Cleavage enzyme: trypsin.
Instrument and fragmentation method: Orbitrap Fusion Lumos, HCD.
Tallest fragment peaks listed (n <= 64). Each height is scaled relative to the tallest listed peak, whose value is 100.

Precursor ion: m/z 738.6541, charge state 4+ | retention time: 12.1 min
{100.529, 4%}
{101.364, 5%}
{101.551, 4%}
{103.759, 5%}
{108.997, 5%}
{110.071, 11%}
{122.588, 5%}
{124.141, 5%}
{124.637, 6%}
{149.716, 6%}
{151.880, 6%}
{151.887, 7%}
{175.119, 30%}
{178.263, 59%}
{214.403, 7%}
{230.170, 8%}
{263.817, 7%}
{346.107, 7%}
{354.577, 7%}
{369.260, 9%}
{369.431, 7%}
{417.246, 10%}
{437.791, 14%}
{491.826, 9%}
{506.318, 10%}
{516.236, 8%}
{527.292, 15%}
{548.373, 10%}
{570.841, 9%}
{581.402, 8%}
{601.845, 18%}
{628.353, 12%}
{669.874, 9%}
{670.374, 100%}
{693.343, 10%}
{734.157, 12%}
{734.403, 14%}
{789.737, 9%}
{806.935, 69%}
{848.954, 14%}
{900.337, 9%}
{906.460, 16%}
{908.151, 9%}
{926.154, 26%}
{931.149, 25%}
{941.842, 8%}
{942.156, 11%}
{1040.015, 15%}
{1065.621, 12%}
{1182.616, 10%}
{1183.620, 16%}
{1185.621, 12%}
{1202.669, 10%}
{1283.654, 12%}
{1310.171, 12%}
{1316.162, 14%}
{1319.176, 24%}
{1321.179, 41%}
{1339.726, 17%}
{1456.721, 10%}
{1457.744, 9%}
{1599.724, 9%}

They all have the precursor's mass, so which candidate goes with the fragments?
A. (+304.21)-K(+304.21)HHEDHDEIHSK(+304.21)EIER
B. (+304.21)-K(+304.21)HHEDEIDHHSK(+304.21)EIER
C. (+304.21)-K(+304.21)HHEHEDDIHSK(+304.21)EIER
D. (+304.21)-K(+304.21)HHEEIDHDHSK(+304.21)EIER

(+304.21)-K(+304.21)HHEDEIDHHSK(+304.21)EIER, listed as B. Ion matches (b and y): 13 for A, 16 for B, 11 for C and 11 for D.

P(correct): 99%
Fragment assignments: imm. H (110.071), y1 (175.119), b1(2+) (369.260), y3 (417.246), b2(2+) (437.791), b3(2+) (506.318), b4(2+) (570.841), y7(2+) (601.845), b5(2+) (628.353), y8(2+) (670.374), y14(3+) (693.343), precursor-18(4+) (734.157), precursor-17(4+) (734.403), b8(2+) (806.935), y11(2+) (848.954), y12(2+) (906.460), y6 (1065.621), y7 (1202.669), y8 (1339.726)